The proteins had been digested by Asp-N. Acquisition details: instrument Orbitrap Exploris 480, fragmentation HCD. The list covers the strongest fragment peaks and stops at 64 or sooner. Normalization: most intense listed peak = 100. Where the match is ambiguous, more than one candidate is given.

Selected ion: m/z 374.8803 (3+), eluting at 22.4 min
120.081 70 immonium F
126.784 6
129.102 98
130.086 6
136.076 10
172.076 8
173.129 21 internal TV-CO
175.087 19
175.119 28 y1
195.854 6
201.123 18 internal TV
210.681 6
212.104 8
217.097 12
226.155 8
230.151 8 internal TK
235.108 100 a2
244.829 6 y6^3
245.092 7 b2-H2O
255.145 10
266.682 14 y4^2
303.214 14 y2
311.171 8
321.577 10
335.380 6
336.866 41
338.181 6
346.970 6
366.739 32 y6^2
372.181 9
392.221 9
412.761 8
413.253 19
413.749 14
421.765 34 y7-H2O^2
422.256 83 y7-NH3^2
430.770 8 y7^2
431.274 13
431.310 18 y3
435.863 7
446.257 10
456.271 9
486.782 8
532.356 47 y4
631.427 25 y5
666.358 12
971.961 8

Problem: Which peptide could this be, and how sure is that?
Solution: DFQTVTKKR
Chance of being right: 0.99